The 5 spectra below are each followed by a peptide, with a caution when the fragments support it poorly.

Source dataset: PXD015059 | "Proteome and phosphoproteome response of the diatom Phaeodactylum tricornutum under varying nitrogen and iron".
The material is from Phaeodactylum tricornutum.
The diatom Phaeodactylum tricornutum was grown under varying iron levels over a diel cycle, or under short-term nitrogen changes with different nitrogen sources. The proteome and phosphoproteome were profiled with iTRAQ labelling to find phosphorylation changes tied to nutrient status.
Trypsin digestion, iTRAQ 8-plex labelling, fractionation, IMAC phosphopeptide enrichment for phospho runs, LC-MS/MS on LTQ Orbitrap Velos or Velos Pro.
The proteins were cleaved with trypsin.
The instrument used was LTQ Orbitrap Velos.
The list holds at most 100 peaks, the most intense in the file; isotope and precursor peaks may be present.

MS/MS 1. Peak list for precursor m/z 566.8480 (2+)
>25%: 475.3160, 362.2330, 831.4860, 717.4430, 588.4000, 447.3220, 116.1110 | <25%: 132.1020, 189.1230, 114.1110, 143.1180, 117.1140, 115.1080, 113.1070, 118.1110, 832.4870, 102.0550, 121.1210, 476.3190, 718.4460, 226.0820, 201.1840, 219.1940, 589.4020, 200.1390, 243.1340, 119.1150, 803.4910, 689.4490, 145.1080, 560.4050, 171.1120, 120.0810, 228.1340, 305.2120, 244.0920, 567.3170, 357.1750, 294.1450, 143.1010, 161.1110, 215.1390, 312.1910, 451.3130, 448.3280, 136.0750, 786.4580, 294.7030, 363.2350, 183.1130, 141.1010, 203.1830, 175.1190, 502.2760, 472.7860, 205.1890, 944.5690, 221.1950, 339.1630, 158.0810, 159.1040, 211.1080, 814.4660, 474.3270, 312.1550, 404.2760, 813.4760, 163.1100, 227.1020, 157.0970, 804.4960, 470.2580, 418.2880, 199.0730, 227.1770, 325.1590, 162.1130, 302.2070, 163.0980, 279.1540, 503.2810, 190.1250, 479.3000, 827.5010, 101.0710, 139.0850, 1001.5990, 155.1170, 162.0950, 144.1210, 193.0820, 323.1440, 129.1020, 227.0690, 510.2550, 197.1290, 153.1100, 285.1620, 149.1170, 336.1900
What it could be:
1) (itraq8)-GILENLGL [90%]
Matched intensity: 82%
Source protein: Protein fucoxanthin chlorophyll a/c protein (Lhcx2, B7FR60)
Neutral mass: 1131.681 Da
Matched peaks: immonium E 102.0550; reporter ion 113.1070; reporter ion 114.1110; reporter ion 115.1080; reporter ion 116.1110; reporter ion 117.1140; reporter ion 118.1110; reporter ion 119.1150; reporter ion 121.1210; y1+ 132.1020; y2-H2O+ 171.1120; y2+ 189.1230; y2+ M+1 190.1250; internal NL-CO 200.1390; internal LE-CO 215.1390; internal EN-H2O 226.0820; internal IL 227.1770; internal NL 228.1340; internal LE 243.1340; internal EN 244.0920; y3+ 302.2070; whole tag 305.2120; internal LEN-H2O 339.1630; internal LEN 357.1750; b1+ 362.2330; b1+ M+1 363.2350; a2+ 447.3220; a2+ M+1 448.3280; internal ILEN 470.2580; b2+ 475.3160; b2+ M+1 476.3190; a3+ 560.4050; b3+ 588.4000; b3+ M+1 589.4020; a4+ 689.4490; b4+ 717.4430; b4+ M+1 718.4460; a5+ 803.4910; a5+ M+1 804.4960; b5-H2O+ 813.4760; b5-NH3+ 814.4660; b5+ 831.4860; b5+ M+1 832.4870; b6+ 944.5690; b7+ 1001.5990

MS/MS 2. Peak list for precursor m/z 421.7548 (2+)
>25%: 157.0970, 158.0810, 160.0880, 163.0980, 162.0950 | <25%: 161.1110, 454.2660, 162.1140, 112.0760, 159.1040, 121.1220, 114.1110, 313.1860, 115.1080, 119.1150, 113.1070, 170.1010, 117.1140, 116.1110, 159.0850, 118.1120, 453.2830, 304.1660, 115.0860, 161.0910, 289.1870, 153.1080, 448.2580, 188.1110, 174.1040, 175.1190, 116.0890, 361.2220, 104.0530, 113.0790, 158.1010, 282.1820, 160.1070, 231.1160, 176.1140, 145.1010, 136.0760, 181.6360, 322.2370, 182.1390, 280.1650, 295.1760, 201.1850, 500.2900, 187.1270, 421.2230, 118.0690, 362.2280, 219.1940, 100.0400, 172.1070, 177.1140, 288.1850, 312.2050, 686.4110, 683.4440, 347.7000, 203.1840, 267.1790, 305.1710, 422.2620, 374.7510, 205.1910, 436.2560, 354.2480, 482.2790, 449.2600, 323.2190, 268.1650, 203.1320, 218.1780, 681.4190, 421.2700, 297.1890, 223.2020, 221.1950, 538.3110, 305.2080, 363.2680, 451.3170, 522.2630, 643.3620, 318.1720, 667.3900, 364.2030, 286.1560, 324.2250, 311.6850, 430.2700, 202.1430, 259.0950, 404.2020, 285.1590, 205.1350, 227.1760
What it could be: no confident match
Neutral mass: 841.495 Da

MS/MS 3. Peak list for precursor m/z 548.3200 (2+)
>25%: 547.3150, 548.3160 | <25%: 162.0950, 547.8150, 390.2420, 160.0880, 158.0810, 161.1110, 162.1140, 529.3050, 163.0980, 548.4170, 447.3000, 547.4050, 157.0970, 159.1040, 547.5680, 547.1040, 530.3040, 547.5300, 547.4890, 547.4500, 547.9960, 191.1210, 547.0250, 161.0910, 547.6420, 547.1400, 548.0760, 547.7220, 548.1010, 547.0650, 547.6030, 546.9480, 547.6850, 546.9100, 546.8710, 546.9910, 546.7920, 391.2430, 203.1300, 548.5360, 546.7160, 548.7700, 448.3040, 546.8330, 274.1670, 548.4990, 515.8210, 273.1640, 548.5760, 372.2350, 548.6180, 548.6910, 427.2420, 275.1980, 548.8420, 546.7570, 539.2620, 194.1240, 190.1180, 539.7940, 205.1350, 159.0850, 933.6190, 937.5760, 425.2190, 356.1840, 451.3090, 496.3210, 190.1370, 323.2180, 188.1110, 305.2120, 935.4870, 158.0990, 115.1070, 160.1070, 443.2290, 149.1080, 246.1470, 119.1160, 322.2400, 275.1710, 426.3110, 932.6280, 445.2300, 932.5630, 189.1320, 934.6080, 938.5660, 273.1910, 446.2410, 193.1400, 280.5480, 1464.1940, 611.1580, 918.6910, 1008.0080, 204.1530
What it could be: no confident match
Neutral mass: 1094.625 Da

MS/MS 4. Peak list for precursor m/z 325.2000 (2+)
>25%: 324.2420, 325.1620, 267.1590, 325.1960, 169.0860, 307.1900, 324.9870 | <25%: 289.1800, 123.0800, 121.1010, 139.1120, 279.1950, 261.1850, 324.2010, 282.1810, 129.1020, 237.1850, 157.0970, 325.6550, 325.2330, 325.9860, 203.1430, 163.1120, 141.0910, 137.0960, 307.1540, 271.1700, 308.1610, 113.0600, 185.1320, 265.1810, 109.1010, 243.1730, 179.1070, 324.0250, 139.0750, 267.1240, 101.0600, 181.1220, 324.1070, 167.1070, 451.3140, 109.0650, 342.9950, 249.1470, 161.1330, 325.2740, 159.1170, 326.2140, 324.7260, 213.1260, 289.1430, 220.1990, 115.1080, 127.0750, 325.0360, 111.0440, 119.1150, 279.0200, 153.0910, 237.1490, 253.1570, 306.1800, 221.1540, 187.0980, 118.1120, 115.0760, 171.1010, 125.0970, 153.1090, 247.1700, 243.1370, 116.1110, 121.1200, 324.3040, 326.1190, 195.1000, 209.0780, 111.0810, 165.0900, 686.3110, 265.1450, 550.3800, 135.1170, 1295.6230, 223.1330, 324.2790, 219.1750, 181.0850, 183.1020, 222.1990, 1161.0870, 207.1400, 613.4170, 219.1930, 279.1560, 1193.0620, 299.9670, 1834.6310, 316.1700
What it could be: unassigned
Neutral mass: 648.385 Da

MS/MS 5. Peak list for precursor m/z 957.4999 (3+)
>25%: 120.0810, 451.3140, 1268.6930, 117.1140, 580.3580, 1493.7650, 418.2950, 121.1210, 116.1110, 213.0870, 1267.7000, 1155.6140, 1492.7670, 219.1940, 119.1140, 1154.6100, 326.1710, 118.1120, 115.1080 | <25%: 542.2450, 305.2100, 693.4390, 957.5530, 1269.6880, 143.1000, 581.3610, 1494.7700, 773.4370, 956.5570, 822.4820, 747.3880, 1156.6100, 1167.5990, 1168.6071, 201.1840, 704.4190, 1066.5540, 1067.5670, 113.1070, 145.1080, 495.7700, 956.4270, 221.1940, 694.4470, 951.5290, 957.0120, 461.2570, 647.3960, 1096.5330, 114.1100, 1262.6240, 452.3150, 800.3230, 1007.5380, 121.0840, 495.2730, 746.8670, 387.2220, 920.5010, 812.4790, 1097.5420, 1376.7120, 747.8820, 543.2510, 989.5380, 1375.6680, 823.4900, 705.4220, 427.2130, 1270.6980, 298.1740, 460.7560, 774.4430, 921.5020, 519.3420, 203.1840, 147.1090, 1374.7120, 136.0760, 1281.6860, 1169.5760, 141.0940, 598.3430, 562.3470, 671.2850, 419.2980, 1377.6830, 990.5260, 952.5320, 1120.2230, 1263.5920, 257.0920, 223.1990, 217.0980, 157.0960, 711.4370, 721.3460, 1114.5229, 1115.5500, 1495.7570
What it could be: unassigned
Neutral mass: 2869.478 Da